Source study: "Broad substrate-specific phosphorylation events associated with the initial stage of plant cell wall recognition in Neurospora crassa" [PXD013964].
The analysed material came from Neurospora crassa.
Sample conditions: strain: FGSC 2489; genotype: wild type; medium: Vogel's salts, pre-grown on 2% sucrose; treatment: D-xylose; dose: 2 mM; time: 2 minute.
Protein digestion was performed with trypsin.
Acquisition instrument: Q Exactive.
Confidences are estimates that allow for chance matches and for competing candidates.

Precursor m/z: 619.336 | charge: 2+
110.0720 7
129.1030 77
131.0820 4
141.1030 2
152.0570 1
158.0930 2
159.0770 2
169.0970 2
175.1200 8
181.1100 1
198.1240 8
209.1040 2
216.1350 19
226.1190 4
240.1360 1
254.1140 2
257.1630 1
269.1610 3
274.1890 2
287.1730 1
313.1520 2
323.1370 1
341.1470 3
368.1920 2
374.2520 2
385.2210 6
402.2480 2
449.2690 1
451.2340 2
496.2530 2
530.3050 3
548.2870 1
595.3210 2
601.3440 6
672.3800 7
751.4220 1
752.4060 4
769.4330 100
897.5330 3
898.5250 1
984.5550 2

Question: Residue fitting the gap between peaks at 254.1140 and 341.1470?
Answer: The gap is 87.0330, which matches serine (S), residue mass 87.0320.

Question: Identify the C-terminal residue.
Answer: R, that is, arginine.

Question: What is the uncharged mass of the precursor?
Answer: 1236.657 Da; that is (m/z − 1.00728) times 2.

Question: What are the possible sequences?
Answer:
* [Gln->pyro-Glu]-QAASKPAAQQVR (0.99)

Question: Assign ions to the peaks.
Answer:
ion	m/z
y1	175.1200
y2	274.1890
y3	402.2480
y4	530.3050
y5	601.3440
y6	672.3800
y7	769.4330
y7(2+)	385.2210
y8	897.5330
y8(2+)	449.2690
y9	984.5550
b3	254.1140
b4	341.1470
y1-17	158.0930
y2-17	257.1630
y7-17	752.4060
b4-18	323.1370
b5-18	451.2340
b6-18	548.2870
a3	226.1190
a4	313.1520
int AS-28	131.0820
int PA-28	141.1030
int AS	159.0770
int PA	169.0970
int SK-18	198.1240
int SK	216.1350
int PAA	240.1360
int ASK-18	269.1610
int ASK	287.1730
int PAAQ	368.1920
int PAAQQ	496.2530
int PAAQQV	595.3210

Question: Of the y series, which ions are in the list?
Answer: y1, y2, y3, y4, y5, y6, y7, y8 and y9.

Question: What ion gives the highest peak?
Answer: The m/z 769.4330 peak is y7, meaning the last 7 residues (PAAQQVR), charge 1+.

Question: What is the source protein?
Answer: Protein arg-6, mitochondrial (arg-6, P54898), residues 499 to 510.